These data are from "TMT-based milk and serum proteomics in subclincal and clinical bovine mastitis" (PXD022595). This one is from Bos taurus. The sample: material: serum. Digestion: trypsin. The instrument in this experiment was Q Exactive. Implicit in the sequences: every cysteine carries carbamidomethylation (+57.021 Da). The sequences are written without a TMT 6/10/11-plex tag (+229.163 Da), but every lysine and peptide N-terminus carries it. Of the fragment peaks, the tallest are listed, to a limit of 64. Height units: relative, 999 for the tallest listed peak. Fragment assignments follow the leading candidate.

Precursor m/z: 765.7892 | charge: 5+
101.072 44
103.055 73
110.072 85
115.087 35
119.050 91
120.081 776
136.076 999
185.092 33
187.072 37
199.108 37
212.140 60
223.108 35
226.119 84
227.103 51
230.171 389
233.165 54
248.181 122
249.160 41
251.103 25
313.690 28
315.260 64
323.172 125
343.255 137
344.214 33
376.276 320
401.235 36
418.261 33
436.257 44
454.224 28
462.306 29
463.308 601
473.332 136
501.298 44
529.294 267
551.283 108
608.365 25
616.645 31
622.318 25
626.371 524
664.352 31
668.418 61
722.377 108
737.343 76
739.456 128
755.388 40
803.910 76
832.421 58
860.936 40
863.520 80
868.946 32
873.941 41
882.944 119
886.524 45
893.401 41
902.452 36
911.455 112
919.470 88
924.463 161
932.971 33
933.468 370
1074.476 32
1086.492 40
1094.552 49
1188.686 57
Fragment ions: y1 +K at 376.276, y2 +S at 463.308, y3 +Y at 626.371, y3^2 at 313.690, y4 +L at 739.456, y5 +F at 886.524, b1 +N at 344.214, b2 +G at 401.235, b3 +Q at 529.294, b5 +PE at 755.388, b8 +SED at 1086.492, b9^2 +K at 722.377, b10^2 +Y at 803.910, b11^2 +G at 832.421, b12^2 +T at 882.944, b13^2 +T at 933.468, b16^2 +PPQ at 1094.552, y3-18 at 608.365, b12-18^2 at 873.941, b13-18^2 at 924.463, a3 at 501.298, internal DA at 187.072, internal TP at 199.108, internal SY-28 at 223.108, internal QP at 226.119, internal PE at 227.103, internal SY at 251.103, internal PPQ at 323.172, internal PPQL at 436.257, internal PPQLD at 551.283, internal PPQLDA at 622.318, imm Q at 101.072, imm F at 120.081, imm Y at 136.076, tag ion at 230.171
Match: NGQPESEDKYGTTPPQLDADSSYFLYSK (99%)
Calculated mass: 3823.9037 Da
Backbone bonds with an ion: 16 of 27
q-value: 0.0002
Observed mass: 3823.910 Da
Residues the ladder does not order: P4-E5, S6-D8, P14-Q16, L17-Y23